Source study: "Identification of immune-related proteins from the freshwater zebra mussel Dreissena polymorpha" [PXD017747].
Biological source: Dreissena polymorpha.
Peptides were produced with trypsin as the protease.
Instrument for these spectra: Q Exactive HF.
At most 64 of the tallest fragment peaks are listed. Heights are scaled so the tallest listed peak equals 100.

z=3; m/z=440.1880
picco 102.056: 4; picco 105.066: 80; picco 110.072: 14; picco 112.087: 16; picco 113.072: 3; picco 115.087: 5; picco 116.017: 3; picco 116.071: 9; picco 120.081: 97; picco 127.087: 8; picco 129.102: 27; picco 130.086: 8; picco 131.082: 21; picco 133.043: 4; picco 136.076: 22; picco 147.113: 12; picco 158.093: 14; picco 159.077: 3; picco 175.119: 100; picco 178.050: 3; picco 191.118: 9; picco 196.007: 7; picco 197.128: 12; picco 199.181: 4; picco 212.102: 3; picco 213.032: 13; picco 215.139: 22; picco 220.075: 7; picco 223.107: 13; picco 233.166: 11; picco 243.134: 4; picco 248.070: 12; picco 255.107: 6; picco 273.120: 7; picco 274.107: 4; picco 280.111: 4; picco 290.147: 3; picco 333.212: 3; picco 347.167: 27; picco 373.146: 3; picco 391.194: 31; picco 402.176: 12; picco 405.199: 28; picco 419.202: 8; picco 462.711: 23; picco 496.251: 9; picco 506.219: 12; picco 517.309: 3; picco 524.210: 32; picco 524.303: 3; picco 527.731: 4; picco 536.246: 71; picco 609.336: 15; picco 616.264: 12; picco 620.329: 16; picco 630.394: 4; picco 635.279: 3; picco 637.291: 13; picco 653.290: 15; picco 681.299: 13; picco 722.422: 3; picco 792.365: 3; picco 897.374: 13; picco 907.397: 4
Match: SC(cam)FDRFDTDR 99%
Mods: carbamidomethylation on C2
Chemical formula: C54H79N17O20S
Calculated mass: 1317.5408 Da
Error: +1.0 ppm
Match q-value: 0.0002
Protein: Peflin (DPMN_024587, A0A9D4LMS8)
Order not fixed by the main ion series: none
Annotated peaks:
y1 +R 175.119
y2 +D 290.147
y3 +T 391.194
y4 +D 506.219
y5 +F 653.290
y6^2 +R 405.199
y7^2 +D 462.711
y8^2 +F 536.246
y9^2 +C(cam) 616.264
b2 +SC(cam) 248.070
y1-NH3 158.093
y2-NH3 273.120
y5-H2O 635.279
y6-NH3 792.365
y7-NH3 907.397
y8-NH3^2 527.731
a2 220.075
int FDR 419.202
imm(R-NH3) 112.087
imm(F) 120.081
imm(C(cam)) 133.043